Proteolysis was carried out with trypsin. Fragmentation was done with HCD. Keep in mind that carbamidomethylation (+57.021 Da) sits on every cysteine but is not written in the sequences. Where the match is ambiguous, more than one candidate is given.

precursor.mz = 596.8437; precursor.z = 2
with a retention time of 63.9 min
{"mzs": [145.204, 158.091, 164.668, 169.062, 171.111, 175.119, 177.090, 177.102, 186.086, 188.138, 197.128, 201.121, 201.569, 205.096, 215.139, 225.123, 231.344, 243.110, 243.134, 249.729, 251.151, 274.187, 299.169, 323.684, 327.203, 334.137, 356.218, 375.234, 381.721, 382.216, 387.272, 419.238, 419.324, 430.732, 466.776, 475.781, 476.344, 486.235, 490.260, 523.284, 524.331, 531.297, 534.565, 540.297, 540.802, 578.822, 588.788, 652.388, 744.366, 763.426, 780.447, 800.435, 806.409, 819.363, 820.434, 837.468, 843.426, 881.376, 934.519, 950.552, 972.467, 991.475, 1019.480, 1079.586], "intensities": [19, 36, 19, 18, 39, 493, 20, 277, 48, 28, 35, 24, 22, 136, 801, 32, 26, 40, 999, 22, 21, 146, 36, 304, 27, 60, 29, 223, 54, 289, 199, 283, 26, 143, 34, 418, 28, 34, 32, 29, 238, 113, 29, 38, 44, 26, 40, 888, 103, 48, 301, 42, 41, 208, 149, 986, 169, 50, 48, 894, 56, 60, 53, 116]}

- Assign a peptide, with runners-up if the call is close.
  LELGQGAHIVR
How sure: 99%
Alternatives: none in contention

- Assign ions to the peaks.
  m/z 158.09: y1-NH3
m/z 171.11: internal LG
m/z 175.12: y1
m/z 186.09: internal GQ
m/z 215.14: a2
m/z 225.12: b2-H2O
m/z 243.11: internal GQG
m/z 243.13: b2
m/z 251.15: internal HI
m/z 274.19: y2
m/z 299.17: internal LGQ
m/z 356.22: b3
m/z 382.22: y7-NH3²⁺
m/z 387.27: y3
m/z 419.24: y8²⁺
m/z 475.78: y9²⁺
m/z 523.28: b5-H2O
m/z 524.33: y4
m/z 531.30: y10-H2O²⁺
m/z 540.30: y10²⁺
m/z 540.80: y10²⁺ M+1
m/z 652.39: y6
m/z 763.43: y7-NH3
m/z 780.45: y7
m/z 806.41: b8
m/z 820.43: y8-NH3
m/z 837.47: y8
m/z 950.55: y9
m/z 1079.59: y10

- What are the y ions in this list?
  y1, y2, y3, y4, y6, y7, y8, y9 and y10.